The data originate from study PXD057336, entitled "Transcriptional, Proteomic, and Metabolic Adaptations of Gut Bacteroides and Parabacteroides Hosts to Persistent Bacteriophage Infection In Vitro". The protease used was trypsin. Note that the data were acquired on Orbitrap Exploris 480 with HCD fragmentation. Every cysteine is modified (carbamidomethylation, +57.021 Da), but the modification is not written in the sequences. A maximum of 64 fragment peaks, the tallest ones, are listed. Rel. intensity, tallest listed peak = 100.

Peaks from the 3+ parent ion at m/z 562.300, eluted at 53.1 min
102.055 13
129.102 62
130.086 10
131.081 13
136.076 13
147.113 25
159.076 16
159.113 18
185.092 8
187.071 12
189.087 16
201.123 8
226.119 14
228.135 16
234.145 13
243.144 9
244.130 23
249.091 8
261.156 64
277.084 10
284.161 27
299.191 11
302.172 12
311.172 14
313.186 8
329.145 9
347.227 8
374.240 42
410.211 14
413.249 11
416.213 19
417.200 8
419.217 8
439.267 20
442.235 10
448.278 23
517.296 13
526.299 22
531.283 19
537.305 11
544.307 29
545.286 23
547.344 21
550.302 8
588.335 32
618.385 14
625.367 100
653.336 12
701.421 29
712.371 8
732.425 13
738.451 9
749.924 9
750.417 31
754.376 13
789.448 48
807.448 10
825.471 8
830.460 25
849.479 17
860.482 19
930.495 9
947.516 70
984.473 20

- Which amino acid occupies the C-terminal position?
  Residue: lysine (K).

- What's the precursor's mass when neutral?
  (m/z − 1.00728) × 3 = 1683.878 Da.

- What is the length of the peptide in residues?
  15 residues long.

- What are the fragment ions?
  102.055 = immonium E, 129.102 = y(1)-H2O, 130.086 = y(1)-NH3, 147.113 = y(1), 159.076 = a(2), 187.071 = b(2), 419.217 = b(8)-H2O^2, 442.235 = b(4), 517.296 = y(4), 588.335 = y(5), 653.336 = b(6), 701.421 = y(6), 754.376 = b(7), 830.460 = y(7), 984.473 = b(9)

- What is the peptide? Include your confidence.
  ADVRPNTTELAEQIK - 0.99
Likely co-fragmented peptide: SVKPNVISAGNAVTLSK [z=3] - 234.145 = y(2), 347.227 = y(3), 448.278 = y(4), 526.299 = b(5), 547.344 = y(5), 618.385 = y(6), 625.367 = b(6), 732.425 = y(7), 738.451 = b(7), 789.448 = y(8), 860.482 = y(9), 947.516 = y(10)